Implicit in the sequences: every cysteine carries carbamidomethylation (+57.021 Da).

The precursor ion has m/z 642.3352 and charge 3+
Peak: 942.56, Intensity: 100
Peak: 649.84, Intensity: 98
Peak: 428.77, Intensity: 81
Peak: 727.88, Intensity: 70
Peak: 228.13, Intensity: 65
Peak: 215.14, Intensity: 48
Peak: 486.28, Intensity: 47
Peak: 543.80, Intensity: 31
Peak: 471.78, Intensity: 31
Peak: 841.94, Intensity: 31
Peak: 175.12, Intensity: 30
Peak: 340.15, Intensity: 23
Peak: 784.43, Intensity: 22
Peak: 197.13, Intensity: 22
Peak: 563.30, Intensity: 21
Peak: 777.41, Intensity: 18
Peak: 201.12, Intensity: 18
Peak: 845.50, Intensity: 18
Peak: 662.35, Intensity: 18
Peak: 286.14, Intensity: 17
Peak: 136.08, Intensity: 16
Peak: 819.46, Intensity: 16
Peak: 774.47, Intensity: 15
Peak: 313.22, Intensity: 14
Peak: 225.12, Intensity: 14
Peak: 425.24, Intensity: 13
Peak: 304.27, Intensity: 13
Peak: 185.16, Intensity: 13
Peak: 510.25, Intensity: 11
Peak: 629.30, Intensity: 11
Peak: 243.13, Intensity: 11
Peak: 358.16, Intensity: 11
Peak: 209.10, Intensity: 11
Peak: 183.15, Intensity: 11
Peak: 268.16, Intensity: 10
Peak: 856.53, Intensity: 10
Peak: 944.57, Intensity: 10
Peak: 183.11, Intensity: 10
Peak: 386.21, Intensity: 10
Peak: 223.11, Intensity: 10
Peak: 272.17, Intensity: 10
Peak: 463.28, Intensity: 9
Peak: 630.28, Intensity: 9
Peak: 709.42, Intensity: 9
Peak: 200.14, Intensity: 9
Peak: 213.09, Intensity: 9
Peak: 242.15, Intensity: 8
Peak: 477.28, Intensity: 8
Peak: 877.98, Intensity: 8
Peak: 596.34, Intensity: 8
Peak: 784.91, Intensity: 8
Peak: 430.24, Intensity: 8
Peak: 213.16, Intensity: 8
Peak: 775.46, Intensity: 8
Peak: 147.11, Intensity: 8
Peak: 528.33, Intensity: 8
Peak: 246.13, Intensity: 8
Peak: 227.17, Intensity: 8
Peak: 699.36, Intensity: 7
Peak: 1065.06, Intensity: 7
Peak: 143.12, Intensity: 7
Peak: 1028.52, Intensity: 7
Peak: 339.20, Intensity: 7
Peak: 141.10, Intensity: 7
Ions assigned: 175.12 [y1] | 856.53 [y7] | 428.77 [y7^2+] | 486.28 [y8^2+] | 543.80 [y9^2+] | 649.84 [y11^2+] | 699.36 [y12^2+] | 727.88 [y13^2+] | 784.43 [y14^2+] | 841.94 [y15^2+] | 243.13 [b2] | 358.16 [b3] | 477.28 [y8-H2O^2+] | 225.12 [b2-H2O] | 340.15 [b3-H2O] | 510.25 [b5-H2O] | 215.14 [a2] | 197.13 [int. VP] | 213.09 [int. PD] | 227.17 [int. IL] | 286.14 [int. DIG]
Peptide: EIDIGVPDDN[Deamidated]GRLEILR
Match probability: 0.99
Explained intensity: 49%; Bond coverage: 9 of 16; Protein: Cell division protein CDC48CY (TGGT1_273090, A0A125YX44); Protein positions: 372-388; Precursor neutral mass: 1923.984 Da; Order not shown by the fragments: E1-I2, P7-D8, G11-L16

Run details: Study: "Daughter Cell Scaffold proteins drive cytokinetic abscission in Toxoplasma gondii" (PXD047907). Sample species: Toxoplasma gondii GT1. The study characterises Daughter Cell Scaffold proteins (DCS1, DCS2, PP2A-B2/DCS3) needed for cytokinetic abscission in Toxoplasma gondii tachyzoites. HA-tagged auxin-degradable strains and the parental Tir1 strain were used in anti-HA co-immunoprecipitations, with input and bound fractions analysed by mass spectrometry to find interacting partners. The sample: material: tachyzoites. Protease for the digest: trypsin. Instrument = Q Exactive.